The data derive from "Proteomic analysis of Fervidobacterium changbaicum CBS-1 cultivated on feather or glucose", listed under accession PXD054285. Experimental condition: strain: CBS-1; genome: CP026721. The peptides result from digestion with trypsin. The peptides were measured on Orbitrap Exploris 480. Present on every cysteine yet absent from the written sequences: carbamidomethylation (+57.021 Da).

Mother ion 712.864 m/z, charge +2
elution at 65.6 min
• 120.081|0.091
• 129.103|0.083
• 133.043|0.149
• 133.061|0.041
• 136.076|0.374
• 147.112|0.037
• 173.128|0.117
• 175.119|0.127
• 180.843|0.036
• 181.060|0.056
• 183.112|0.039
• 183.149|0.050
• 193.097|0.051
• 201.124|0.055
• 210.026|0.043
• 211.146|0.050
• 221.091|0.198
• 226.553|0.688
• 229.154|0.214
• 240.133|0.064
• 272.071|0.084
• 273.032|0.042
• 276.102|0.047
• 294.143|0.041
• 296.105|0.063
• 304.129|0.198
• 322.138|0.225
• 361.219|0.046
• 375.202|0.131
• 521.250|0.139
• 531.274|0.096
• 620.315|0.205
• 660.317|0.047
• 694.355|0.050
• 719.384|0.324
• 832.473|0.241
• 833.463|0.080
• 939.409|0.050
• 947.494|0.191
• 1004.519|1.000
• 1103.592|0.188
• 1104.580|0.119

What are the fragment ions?
133.043 immonium C(cam)
136.076 immonium Y
173.128 int TV-CO
175.119 y1
183.112 int TV-H2O
193.097 a2
201.124 int TV
221.091 b2
294.143 a3
304.129 b3-H2O
322.138 b3
361.219 y3
521.250 y4
620.315 y5
719.384 y6
832.473 y7
947.494 y8
1004.519 y9
1103.592 y10

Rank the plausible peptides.
YGTVGDIVVCSVR
ID confidence: 99%

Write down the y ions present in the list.
y1, y3, y4, y5, y6, y7, y8, y9 and y10.

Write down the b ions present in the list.
b2 and b3.